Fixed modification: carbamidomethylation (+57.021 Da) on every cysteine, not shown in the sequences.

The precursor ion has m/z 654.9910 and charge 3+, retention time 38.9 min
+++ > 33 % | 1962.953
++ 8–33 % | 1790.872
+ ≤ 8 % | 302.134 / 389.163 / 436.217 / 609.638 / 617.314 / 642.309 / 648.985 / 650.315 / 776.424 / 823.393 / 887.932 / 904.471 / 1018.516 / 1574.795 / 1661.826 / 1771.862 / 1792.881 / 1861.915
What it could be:
* TAESYKQHNQDLINSSK (confidence 99%)
Modifications: none
Calculated mass: 1961.9443 Da
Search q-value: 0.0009
Order not shown by the fragments: Y5-K6, Q7-H8, D11-K17
Fragment annotation: 302.134 (b(3)), 389.163 (b(4)), 642.309 (y(11)^2), 648.985 (prec-H2O^3), 776.424 (y(7)), 904.471 (y(8)), 1018.516 (y(9)), 1574.795 (y(13)), 1661.826 (y(14)), 1790.872 (y(15)), 1861.915 (y(16)), 1962.953 (prec)

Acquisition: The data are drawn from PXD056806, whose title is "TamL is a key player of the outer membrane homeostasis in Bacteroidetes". Sample species: Flavobacterium johnsoniae. Sample conditions: medium: CYE medium. Proteolysis was carried out with trypsin. Tandem mass spectra were obtained on timsTOF Pro.